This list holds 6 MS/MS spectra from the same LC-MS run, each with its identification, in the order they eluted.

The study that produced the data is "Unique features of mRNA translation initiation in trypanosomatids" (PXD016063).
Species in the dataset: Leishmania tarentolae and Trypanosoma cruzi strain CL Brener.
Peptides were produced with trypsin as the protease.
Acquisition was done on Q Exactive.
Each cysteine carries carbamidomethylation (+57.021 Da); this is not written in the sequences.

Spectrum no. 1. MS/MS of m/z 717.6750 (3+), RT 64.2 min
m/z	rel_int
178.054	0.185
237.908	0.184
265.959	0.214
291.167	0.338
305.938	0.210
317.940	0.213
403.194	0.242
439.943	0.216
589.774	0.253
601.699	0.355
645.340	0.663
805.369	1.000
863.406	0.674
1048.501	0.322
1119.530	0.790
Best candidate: M(+15.99)REIVCVQAGQCGNQIGSK (prob. 90%)
Mods: oxidation on M1
Calculated monoisotopic mass: 2150.0031 Da
Share of listed intensity explained: 69%
Marked peaks: {"291.167": "y3", "403.194": "b6²⁺", "645.340": "b5", "805.369": "b6", "863.406": "y8", "1048.501": "y10", "1119.530": "y11"}

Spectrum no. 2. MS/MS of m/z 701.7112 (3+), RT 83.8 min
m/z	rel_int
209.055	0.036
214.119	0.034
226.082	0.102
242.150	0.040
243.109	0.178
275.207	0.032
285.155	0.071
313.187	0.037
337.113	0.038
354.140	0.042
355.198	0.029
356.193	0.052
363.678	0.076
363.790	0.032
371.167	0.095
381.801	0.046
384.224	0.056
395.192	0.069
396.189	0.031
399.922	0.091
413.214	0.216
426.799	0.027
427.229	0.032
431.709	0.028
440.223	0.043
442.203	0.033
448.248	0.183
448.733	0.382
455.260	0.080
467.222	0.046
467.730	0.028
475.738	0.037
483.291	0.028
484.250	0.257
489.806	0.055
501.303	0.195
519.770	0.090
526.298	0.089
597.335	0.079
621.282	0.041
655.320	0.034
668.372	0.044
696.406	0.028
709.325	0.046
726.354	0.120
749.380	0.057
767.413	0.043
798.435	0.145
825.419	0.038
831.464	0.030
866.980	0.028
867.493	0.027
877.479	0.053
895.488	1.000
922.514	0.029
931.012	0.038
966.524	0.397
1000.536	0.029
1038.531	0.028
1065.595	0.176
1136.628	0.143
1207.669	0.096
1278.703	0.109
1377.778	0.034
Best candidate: NQQAAAAAVAAAVAPPAEPEKK (prob. 99%)
Mods: none
Calculated monoisotopic mass: 2102.1120 Da
Share of listed intensity explained: 62%
Marked peaks: {"214.119": "AAA internal", "226.082": "b2-NH3", "242.150": "y4-H2O²⁺", "243.109": "b2", "275.207": "y2", "285.155": "AAAA internal", "313.187": "AAAV internal", "354.140": "b3-NH3", "355.198": "PEK internal", "371.167": "b3", "395.192": "PPAE internal", "442.203": "b4", "448.248": "y8²⁺", "483.291": "y4-H2O", "501.303": "y4", "655.320": "b7", "709.325": "b8-NH3", "726.354": "b8", "798.435": "y7", "825.419": "b9", "831.464": "y18²⁺", "866.980": "y19²⁺", "877.479": "y8-H2O", "895.488": "y8", "931.012": "y20²⁺", "966.524": "y9", "1038.531": "b12", "1065.595": "y10", "1136.628": "y11", "1207.669": "y12", "1278.703": "y13", "1377.778": "y14"}

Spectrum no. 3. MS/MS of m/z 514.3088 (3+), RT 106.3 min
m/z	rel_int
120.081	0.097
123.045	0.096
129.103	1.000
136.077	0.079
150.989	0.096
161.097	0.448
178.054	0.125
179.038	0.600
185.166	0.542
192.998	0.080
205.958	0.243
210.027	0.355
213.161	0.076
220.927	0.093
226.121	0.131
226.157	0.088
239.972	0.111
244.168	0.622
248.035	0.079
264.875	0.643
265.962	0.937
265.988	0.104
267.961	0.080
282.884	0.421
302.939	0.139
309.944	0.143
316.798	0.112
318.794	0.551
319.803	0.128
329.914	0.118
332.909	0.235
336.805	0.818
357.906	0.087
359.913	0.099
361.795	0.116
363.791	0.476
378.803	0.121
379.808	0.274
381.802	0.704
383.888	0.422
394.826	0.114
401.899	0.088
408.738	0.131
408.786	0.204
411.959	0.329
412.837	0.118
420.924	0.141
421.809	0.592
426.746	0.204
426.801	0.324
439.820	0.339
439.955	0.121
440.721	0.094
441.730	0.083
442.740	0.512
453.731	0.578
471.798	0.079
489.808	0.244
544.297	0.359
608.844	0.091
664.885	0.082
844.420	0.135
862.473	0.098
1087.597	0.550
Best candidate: VLLKPQYVDQIPK (prob. 90%)
Mods: none
Calculated monoisotopic mass: 1539.9025 Da
Share of listed intensity explained: 17%
Marked peaks: {"129.103": "y1-H2O", "136.077": "immonium Y", "185.166": "a2", "213.161": "b2", "226.157": "y2-H2O", "244.168": "y2", "544.297": "y9²⁺", "664.885": "y11²⁺", "862.473": "y7"}

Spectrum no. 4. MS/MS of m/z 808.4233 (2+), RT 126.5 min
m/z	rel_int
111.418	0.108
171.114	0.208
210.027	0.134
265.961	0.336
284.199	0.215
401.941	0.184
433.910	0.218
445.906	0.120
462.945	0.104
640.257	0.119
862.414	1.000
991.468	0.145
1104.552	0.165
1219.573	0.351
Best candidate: AVLIDLEPGTMDSVR (prob. 90%)
Mods: none
Calculated monoisotopic mass: 1614.8287 Da
Share of listed intensity explained: 57%
Marked peaks: {"171.114": "b2", "284.199": "b3", "862.414": "y8", "1104.552": "y10", "1219.573": "y11"}

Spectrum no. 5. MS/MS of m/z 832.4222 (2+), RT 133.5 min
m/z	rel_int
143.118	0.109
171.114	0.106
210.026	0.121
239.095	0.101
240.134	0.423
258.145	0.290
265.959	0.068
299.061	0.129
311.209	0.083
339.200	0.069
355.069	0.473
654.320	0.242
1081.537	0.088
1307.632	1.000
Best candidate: GLSVPELTQQMFDAK (prob. 90%)
Mods: none
Calculated monoisotopic mass: 1662.8287 Da
Share of listed intensity explained: 70%
Marked peaks: {"143.118": "a2", "171.114": "b2", "240.134": "b3-H2O", "258.145": "b3", "339.200": "b4-H2O", "654.320": "y11²⁺", "1081.537": "y9", "1307.632": "y11"}

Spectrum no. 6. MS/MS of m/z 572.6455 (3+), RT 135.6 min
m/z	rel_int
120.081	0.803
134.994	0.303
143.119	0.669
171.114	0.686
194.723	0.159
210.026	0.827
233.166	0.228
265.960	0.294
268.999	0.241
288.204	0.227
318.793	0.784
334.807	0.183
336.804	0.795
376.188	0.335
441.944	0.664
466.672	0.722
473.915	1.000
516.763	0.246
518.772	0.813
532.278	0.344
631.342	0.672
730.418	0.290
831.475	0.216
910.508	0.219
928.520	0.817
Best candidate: AVFLDLEPTVVDEIR (prob. 90%)
Mods: none
Calculated monoisotopic mass: 1714.9142 Da
Share of listed intensity explained: 42%
Marked peaks: {"120.081": "immonium F", "143.119": "a2", "171.114": "b2", "288.204": "y2", "376.188": "FLD internal", "532.278": "y4", "631.342": "y5", "730.418": "y6", "831.475": "y7", "910.508": "y8-H2O", "928.520": "y8"}